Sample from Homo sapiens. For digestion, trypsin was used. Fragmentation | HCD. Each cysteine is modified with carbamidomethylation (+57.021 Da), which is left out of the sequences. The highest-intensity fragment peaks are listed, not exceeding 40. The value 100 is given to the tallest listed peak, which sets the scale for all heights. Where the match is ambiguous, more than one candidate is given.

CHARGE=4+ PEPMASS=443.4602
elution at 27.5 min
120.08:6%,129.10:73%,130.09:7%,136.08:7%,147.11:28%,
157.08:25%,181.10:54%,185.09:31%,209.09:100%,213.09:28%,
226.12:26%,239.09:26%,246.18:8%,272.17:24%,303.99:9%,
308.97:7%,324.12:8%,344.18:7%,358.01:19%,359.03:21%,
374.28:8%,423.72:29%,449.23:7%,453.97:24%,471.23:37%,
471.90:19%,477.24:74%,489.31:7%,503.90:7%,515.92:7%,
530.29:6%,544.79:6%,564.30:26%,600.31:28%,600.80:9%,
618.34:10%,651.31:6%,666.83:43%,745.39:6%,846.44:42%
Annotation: 147.11: y1 +K | 246.18: y2 +V | 374.28: y3 +K | 618.34: y5 +ED | 846.44: y7 +PM | 423.72: y7^2+ | 544.79: y9^2+ +NK | 666.83: y11^2+ +DE | 477.24: y12^3+ +P | 129.10: y1-18 | 130.09: y1-17 | 600.31: y10-18^2+ | 600.80: y10-17^2+ | 209.09: b2-18 | 324.12: b3-18 | 185.09: internal PD-28 | 213.09: internal PD
Peptide matches:
1. Q(deam)PDPDENKPMEDKVK 0.90
2. QPDPDEN(deam)KPMEDKVK 0.05
Mods: deamidation on Q1
Elemental formula: C74H119N19O29S
Calculated monoisotopic mass: 1769.8142 Da
Error: -1.4 ppm
Bond coverage: 8 of 14
Protein's organism: Homo sapiens
Precursor neutral mass: 1769.812 Da